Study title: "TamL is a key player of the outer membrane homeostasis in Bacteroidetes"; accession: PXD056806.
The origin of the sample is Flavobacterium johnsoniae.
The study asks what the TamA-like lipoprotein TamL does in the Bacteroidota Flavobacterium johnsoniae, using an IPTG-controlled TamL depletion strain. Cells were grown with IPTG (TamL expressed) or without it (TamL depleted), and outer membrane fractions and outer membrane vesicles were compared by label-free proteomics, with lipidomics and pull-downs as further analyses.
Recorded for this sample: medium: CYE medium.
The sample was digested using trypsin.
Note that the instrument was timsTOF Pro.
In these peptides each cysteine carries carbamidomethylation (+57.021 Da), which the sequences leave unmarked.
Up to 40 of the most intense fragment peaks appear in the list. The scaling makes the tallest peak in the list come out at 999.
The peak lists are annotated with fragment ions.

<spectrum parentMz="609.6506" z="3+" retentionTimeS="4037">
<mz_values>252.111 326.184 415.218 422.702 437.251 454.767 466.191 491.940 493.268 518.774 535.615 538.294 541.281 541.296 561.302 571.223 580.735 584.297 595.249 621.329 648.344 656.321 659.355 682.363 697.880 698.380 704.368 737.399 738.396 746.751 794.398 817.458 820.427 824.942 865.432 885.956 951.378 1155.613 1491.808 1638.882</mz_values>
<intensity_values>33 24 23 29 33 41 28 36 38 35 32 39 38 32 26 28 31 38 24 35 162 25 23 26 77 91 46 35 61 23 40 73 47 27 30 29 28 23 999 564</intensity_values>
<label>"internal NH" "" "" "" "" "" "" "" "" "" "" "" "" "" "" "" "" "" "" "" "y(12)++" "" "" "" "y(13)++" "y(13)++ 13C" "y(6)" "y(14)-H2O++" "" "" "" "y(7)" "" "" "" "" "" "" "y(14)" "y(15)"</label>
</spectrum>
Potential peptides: {"GMFPVGLGNHLTFTAHK": 0.90}
Molecular formula: C84H127N23O21S | Monoisotopic mass: 1825.9298 Da | Error: +0.1 ppm | Bonds covered: 6 of 16 | Protein: 1-acyl-sn-glycerol-3-phosphate acyltransferase (SAMN05444388_108146, A0A1M5RHG8) | Protein positions: 202-218 | Protein's organism: Flavobacterium johnsoniae | Specificity: one end was not made by the enzyme